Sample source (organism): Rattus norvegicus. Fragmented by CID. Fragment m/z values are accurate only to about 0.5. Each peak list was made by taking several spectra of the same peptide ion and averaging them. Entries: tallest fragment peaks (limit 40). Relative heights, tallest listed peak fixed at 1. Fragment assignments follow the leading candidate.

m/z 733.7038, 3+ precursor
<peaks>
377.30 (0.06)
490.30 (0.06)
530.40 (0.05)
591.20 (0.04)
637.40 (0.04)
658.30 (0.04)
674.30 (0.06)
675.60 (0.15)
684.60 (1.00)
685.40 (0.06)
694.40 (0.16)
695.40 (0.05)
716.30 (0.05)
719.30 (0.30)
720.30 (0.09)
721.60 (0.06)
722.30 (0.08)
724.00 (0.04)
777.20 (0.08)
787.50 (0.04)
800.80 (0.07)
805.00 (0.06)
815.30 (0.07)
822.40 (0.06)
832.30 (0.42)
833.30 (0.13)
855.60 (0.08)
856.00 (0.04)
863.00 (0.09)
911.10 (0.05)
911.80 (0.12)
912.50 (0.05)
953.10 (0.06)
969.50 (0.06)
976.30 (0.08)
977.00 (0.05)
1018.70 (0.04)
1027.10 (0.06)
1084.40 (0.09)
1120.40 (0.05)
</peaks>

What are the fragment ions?
490.30 (y4); 637.40 (y5 +F); 694.40 (y6 +G); 822.40 (y7 +Q); 969.50 (y8 +F); 1084.40 (y9 +D); 684.60 (y12++ +PSV); 805.00 (y14++ +QL); 591.20 (b5); 719.30 (b6 +Q); 832.30 (b7 +L); 855.60 (b15++); 911.80 (b16++ +L); 976.30 (b17++ +E); 1027.10 (b18++ +T); 675.60 (y12-H2O++); 815.30 (b7-NH3); 695.40 (y6 13C); 720.30 (b6 13C); 833.30 (b7 13C)

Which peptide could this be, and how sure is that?
LYQDAQLPSVDFQGFLETK [almost certain]

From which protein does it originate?
Trimethyllysine dioxygenase, mitochondrial (Tmlhe, Q91ZW6), residues 156 to 174.

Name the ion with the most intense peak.
m/z 684.60 represents y12++, namely the last 12 residues (PSVDFQGFLETK), charge 2+.

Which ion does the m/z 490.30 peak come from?
That peak, m/z 490.30, is y4: the last 4 residues (LETK), charge 1+.